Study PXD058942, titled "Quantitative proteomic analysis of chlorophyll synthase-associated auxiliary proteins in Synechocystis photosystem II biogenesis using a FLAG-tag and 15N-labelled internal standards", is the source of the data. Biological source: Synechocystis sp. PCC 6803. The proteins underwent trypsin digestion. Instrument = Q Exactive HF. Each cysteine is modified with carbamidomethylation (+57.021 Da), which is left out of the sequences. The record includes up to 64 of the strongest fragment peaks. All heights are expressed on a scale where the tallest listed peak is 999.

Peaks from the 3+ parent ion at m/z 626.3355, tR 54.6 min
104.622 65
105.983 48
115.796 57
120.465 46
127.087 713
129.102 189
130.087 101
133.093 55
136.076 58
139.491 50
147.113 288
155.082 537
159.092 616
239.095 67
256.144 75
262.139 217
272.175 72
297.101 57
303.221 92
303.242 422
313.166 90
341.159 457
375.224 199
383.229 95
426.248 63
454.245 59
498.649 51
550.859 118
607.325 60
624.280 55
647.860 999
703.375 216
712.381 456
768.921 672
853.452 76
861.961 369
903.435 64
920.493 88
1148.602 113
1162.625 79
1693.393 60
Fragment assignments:
a2+ 127.087
y1-H2O+ 129.102
y1-NH3+ 130.087
y1+ 147.113
b2+ 155.082
immonium W 159.092
y2+ 262.139
a3+ 313.166
b3+ 341.159
y3+ 375.224
a4+ 426.248
b4+ 454.245
y16+++ 607.325
y12++ 647.860
y13-H2O++ 703.375
y13++ 712.381
y14++ 768.921
y15++ 861.961
Peptide: GPWLEPLRGPNGLDLDK
Estimated confidence: highly likely
Mods: none
Elemental formula: C85H133N23O25
Calculated mass: 1875.9843 Da
Error: +0.2 ppm
Explained intensity: 76%
Cleavages seen: 8 of 16
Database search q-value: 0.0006
Residues whose order the peaks leave open: P6-D14